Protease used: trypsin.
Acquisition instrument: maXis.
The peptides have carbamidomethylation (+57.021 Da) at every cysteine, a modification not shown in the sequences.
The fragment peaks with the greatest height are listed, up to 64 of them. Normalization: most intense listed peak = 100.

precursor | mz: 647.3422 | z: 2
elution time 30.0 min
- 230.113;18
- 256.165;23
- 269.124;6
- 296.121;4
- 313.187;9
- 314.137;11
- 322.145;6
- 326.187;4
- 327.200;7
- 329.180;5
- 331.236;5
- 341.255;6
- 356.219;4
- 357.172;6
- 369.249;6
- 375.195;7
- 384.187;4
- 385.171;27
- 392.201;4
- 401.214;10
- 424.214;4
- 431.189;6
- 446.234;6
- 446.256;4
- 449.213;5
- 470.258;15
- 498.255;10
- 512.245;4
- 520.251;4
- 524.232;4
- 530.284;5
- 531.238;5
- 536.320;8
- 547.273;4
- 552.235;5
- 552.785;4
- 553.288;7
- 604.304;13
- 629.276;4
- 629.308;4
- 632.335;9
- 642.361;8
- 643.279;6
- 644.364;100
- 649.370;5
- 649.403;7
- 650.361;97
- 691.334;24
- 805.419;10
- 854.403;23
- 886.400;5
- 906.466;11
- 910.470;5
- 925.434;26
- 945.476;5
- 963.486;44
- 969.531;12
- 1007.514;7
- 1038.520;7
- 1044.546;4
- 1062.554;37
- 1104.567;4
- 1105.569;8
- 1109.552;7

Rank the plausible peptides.
ALALAYSGTANNK
Confidence in the match: 99%
Other candidates: none close

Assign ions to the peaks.
256.165 -> b3 | 341.255 -> a4 | 369.249 -> b4 | 375.195 -> y3 | 446.234 -> y4 | 547.273 -> y5 | 604.304 -> y6 | 691.334 -> y7 | 854.403 -> y8 | 925.434 -> y9 | 1038.520 -> y10 | 1109.552 -> y11

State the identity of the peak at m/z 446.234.
Ion y4 is the peak at m/z 446.234: the last 4 residues (ANNK), charge 1+.

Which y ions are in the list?
y3, y4, y5, y6, y7, y8, y9, y10 and y11.